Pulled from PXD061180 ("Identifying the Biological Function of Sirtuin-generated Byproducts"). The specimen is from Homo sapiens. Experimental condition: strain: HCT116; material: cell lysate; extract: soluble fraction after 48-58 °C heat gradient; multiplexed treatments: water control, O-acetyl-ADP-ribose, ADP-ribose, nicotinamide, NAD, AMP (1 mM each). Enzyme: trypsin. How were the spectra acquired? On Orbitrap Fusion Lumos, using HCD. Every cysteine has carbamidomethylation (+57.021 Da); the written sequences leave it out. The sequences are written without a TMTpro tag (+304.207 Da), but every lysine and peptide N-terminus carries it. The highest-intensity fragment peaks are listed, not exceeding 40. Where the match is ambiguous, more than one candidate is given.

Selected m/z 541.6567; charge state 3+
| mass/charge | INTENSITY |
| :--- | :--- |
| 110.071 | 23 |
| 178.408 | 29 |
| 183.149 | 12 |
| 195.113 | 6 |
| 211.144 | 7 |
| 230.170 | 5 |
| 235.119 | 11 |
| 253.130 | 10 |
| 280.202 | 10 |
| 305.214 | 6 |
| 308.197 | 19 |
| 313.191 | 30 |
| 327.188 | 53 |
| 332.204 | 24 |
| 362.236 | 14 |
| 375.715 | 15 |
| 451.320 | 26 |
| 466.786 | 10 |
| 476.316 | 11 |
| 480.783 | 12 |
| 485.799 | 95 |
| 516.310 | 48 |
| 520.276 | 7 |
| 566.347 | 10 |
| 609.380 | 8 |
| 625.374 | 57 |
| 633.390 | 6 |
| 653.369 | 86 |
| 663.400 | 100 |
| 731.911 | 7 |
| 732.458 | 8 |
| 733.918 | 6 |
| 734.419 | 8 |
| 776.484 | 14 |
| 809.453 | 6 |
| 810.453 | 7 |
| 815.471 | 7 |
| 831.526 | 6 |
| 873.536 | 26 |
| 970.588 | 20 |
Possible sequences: {"GPGHPPLPDK": "firm, 99%"}
Mods: only the fixed ones; Chemical formula: C62[13C]14H121N15[15N]4O19; Error: +2.8 ppm; From protein: 3',5'-cyclic-AMP phosphodiesterase 4A (PDE4A, P27815); Order not fixed by the main ion series: P2-G3
Labelled peaks:
  451.320 y_1+ +K
  566.347 y_2+ +D
  663.400 y_3+ +P
  332.204 y_3++
  776.484 y_4+ +L
  873.536 y_5+ +P
  970.588 y_6+ +P
  485.799 y_6++
  362.236 b_1+ +G
  516.310 b_3+ +PG
  653.369 b_4+ +H
  327.188 b_4++
  375.715 b_5++ +P
  480.783 b_7++ +PL
  625.374 a_4+
  183.149 int. PL-CO
  195.113 int. PP
  211.144 int. PL
  235.119 int. HP
  308.197 int. PPL
  520.276 int. PPLPD
  110.071 immonium H
  305.214 intact tag